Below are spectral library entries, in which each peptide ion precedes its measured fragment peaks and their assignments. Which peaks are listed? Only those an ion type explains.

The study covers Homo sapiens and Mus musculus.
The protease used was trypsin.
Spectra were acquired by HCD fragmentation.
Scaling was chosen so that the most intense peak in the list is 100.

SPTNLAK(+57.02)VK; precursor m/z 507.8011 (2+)
productMz:129.10 | height:32 | assignment:y1-H2O; productMz:130.09 | height:24 | assignment:y1-NH3; productMz:147.11 | height:36 | assignment:y1; productMz:157.10 | height:100 | assignment:a2; productMz:185.09 | height:66 | assignment:b2; productMz:246.18 | height:16 | assignment:y2; productMz:268.13 | height:15 | assignment:b3-H2O; productMz:329.18 | height:9 | assignment:int TNL; productMz:382.17 | height:8 | assignment:b4-H2O; productMz:400.18 | height:22 | assignment:b4
productMz:406.75 | height:15 | assignment:y7-H2O^2; productMz:431.30 | height:27 | assignment:y3; productMz:464.28 | height:50 | assignment:y8^2; productMz:499.29 | height:20 | assignment:precursor-NH3^2; productMz:502.34 | height:74 | assignment:y4; productMz:615.42 | height:48 | assignment:y5; productMz:729.46 | height:56 | assignment:y6; productMz:830.51 | height:73 | assignment:y7
Estimated probability: 0.90

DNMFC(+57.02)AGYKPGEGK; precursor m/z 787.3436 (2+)
productMz:104.05 | height:9 | assignment:imm(M); productMz:120.08 | height:10 | assignment:imm(F); productMz:129.10 | height:24 | assignment:y1-H2O; productMz:133.04 | height:5 | assignment:imm(C(cam)); productMz:136.08 | height:12 | assignment:imm(Y); productMz:147.11 | height:5 | assignment:y1; productMz:202.08 | height:6 | assignment:a2; productMz:204.13 | height:16 | assignment:y2; productMz:212.07 | height:7 | assignment:b2-H2O; productMz:213.05 | height:7 | assignment:b2-NH3
productMz:230.08 | height:100 | assignment:b2; productMz:232.07 | height:5 | assignment:int C(+57.02)A; productMz:284.13 | height:7 | assignment:int PGE; productMz:289.10 | height:9 | assignment:int C(+57.02)AG; productMz:308.11 | height:4 | assignment:int FC(+57.02); productMz:333.12 | height:8 | assignment:a3; productMz:344.09 | height:6 | assignment:b3-NH3; productMz:361.12 | height:29 | assignment:b3; productMz:390.20 | height:5 | assignment:y4; productMz:452.16 | height:8 | assignment:int C(+57.02)AGY
productMz:469.24 | height:11 | assignment:y5-H2O; productMz:487.25 | height:70 | assignment:y5; productMz:533.75 | height:5 | assignment:y10^2; productMz:607.29 | height:4 | assignment:y11^2; productMz:615.35 | height:13 | assignment:y6; productMz:835.43 | height:19 | assignment:y8; productMz:906.47 | height:15 | assignment:y9; productMz:1066.50 | height:20 | assignment:y10; productMz:1213.57 | height:9 | assignment:y11
Estimated probability: 0.99

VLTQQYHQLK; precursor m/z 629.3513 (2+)
productMz:101.07 | height:35 | assignment:imm(Q); productMz:129.10 | height:20 | assignment:y1-H2O; productMz:130.09 | height:17 | assignment:y1-NH3; productMz:147.11 | height:30 | assignment:y1; productMz:185.17 | height:100 | assignment:a2; productMz:213.16 | height:54 | assignment:b2; productMz:230.11 | height:22 | assignment:int TQ; productMz:260.20 | height:16 | assignment:y2; productMz:266.13 | height:10 | assignment:int HQ; productMz:358.17 | height:8 | assignment:int TQQ
productMz:370.25 | height:9 | assignment:y3-H2O; productMz:371.23 | height:9 | assignment:y3-NH3; productMz:388.26 | height:15 | assignment:y3; productMz:429.19 | height:10 | assignment:int QYH; productMz:464.24 | height:15 | assignment:y7-NH3^2; productMz:514.27 | height:9 | assignment:y8-H2O^2; productMz:523.28 | height:35 | assignment:y8^2; productMz:525.31 | height:28 | assignment:y4; productMz:579.82 | height:14 | assignment:y9^2; productMz:620.35 | height:9 | assignment:precursor-H2O^2
productMz:688.38 | height:26 | assignment:y5; productMz:799.41 | height:15 | assignment:y6-NH3; productMz:816.44 | height:30 | assignment:y6; productMz:927.47 | height:14 | assignment:y7-NH3; productMz:944.49 | height:15 | assignment:y7; productMz:1045.54 | height:63 | assignment:y8
Estimated probability: 0.99